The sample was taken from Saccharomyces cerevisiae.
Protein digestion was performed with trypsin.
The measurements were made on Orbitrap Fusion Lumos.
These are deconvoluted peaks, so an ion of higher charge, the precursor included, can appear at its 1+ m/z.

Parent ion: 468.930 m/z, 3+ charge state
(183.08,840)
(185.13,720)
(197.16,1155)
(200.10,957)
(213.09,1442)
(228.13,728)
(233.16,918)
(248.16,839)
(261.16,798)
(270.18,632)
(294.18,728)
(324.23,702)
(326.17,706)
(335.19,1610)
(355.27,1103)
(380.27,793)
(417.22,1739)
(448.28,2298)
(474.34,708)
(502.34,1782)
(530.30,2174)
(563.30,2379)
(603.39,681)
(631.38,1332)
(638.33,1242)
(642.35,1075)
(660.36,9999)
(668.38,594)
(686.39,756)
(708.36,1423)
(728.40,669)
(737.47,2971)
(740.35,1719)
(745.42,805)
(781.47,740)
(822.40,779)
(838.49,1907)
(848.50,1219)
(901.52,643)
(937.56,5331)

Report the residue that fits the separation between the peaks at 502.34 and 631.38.
The match is glutamate (E): gap 129.04, residue mass 129.04.

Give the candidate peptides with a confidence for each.
KILFENPDLSTK
Confidence in the match: 99%

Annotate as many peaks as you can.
{"int PD": 213.09, "int LF-CO": 233.16, "y2": 248.16, "int LF": 261.16, "int PDL": 326.17, "y3": 335.19, "b3": 355.27, "y4": 448.28, "a4": 474.34, "b4": 502.34, "y5": 563.30, "a5": 603.39, "b5": 631.38, "y6-H2O": 642.35, "y6": 660.36, "b6-NH3": 728.40, "b6": 745.42}

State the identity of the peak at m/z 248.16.
m/z 248.16 represents y2, namely the last 2 residues (TK), charge 1+.